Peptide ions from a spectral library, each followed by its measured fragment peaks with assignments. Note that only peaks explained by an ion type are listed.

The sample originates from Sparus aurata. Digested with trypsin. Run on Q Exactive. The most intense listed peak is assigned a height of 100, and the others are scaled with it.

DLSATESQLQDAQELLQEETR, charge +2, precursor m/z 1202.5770
1459.691: 100 [y_12]
1331.634: 92 [y_11]
662.305: 85 [y_5]
775.388: 80 [y_6]
1572.775: 77 [y_13]
1216.608: 68 [y_10]
534.248: 57 [y_4]
1787.865: 53 [y_15]
888.472: 52 [y_7]
1017.513: 47 [y_8]
1145.572: 45 [y_9]
276.164: 41 [y_2]
405.206: 36 [y_3]
1442.670: 29 [y_12-NH3]
298.137: 28 [b_3-H2O]
599.262: 26 [b_6-H2O]
201.122: 25 [a_2]
1700.833: 24 [y_14]
369.174: 23 [b_4-H2O]
229.117: 21 [b_2]
945.445: 21 [b_9]
1916.908: 18 [y_16]
470.221: 16 [b_5-H2O]
175.118: 16 [y_1]
316.148: 15 [b_3]
488.232: 15 [b_5]
814.351: 15 [b_8-H2O]
617.273: 15 [b_6]
686.292: 14 [b_7-H2O]
1683.810: 13 [y_14-NH3]
832.362: 13 [b_8]
242.111: 13 [internal SAT-H2O]
927.435: 12 [b_9-H2O]
1441.682: 12 [y_12-H2O]
231.096: 11 [internal TE]
2017.954: 11 [y_17]
644.294: 10 [y_5-H2O]
216.096: 10 [internal SQ]
1770.846: 10 [y_15-NH3]
1128.551: 10 [y_9-NH3]
1314.611: 9 [y_11-NH3]
704.303: 9 [b_7]
645.279: 8 [y_5-NH3]
387.184: 8 [b_4]
260.122: 7 [internal SAT]
1899.893: 7 [y_16-NH3]
389.164: 6 [internal SATE]
999.502: 6 [y_8-H2O]
329.179: 5 [internal SQL]
242.148: 5 [internal QL]
Match probability: 0.99